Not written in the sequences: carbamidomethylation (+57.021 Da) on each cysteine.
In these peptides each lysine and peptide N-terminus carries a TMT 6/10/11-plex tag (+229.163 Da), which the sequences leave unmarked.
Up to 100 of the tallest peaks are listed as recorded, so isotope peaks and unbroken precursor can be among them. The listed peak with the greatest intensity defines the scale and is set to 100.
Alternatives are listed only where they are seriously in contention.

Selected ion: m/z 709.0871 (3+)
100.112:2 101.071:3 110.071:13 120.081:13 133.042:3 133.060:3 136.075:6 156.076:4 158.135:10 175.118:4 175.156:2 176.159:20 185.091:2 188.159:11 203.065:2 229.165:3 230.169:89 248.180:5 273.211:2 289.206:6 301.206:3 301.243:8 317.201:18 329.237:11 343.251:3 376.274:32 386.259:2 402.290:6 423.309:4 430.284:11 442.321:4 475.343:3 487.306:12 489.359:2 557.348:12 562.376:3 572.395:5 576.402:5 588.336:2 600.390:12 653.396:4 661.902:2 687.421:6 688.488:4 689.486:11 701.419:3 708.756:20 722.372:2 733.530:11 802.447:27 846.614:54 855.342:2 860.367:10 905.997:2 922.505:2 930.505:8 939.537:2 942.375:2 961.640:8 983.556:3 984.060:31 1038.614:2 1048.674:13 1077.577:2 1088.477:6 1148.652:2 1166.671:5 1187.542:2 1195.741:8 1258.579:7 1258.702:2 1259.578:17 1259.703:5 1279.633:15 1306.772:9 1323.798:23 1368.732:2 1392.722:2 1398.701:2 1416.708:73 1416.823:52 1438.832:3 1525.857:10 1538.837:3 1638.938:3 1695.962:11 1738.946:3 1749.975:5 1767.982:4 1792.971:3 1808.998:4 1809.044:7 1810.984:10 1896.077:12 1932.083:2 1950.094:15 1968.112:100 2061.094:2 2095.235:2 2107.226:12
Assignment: SLGLSDQFSDIKK - 0.99
Modifications: only the fixed ones | Theoretical neutral mass: 2124.2399 Da | Mass error: -0.2 ppm | Intensity explained: 42% | Backbone bonds with an ion: 12 of 12 | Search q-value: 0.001 | Protein: Pyruvate carboxylase (NEMVEDRAFT_v1g178585, A7RIZ1) | Residues: 898-910 | Peptide ends: one end was not made by the enzyme
Peak identities:
376.274: y1
733.530: y2
846.614: y3
961.640: y4
1048.674: y5
1195.741: y6
1323.798: y7
1438.832: y8
1525.857: y9
1638.938: y10
1695.962: y11
1809.044: y12
317.201: b1
430.284: b2
487.306: b3
600.390: b4
687.421: b5
802.447: b6
930.505: b7
1077.577: b8
1279.633: b10
1392.722: b11
1749.975: b12
1306.772: y7-NH3
653.396: y7-H2O^2
289.206: a1
402.290: a2
572.395: a4
101.071: Imm-Q
120.081: Imm-F
230.169: tag ion

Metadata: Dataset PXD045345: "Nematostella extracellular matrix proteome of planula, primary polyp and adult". The sample material stems from Nematostella vectensis. Recorded for this sample: material: decellularized mesoglea (extracellular matrix). The protease used was trypsin. Data acquired on Q Exactive.